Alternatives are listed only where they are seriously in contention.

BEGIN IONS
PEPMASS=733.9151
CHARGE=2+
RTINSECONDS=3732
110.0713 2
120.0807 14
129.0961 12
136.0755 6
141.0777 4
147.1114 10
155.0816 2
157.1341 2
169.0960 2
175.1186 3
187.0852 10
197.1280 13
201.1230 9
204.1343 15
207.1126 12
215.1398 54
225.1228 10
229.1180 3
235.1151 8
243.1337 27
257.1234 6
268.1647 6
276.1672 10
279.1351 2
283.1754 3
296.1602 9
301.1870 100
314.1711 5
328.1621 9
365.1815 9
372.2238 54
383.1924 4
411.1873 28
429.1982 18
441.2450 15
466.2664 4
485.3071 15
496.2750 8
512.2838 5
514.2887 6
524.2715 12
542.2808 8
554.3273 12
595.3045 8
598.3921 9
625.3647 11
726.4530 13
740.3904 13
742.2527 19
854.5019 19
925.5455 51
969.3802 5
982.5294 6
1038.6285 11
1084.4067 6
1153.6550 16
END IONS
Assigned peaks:
y1	147.1114
PG internal	155.0816
AP internal	169.0960
DI-CO internal	201.1230
y2	204.1343
a2	215.1398
b2-H2O	225.1228
DI internal	229.1180
b2	243.1337
QQ internal	257.1234
y3-H2O	283.1754
b3-H2O	296.1602
y3	301.1870
b3	314.1711
AQQ internal	328.1621
y4	372.2238
b4-H2O	411.1873
b4	429.1982
IAQQ internal	441.2450
y5	485.3071
a5	514.2887
b5-H2O	524.2715
b5	542.2808
b6-H2O	595.3045
y6	598.3921
y7	726.4530
y8	854.5019
y9	925.5455
y10	1038.6285
y11	1153.6550
Peptide call: ELADIAQQIIAPGK (0.99)
Chemical formula: C65H111N17O21 | Bond coverage: 12 of 13 | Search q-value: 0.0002 | From protein: Fructose-bisphosphate aldolase (ALDOC, A0AAD8CTE5) | Order not shown by the fragments: E1-L2

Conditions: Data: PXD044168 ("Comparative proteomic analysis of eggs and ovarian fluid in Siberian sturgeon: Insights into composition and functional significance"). Sample organism: Acipenser baerii. Comparative proteomic study of eggs and ovarian fluid collected from the same five hormonally stimulated Siberian sturgeon females in the spawning season. The aim was to characterise the protein composition of both materials and identify differentially abundant proteins and their functions. The sample was digested using trypsin. Instrument used: Orbitrap Exploris 480.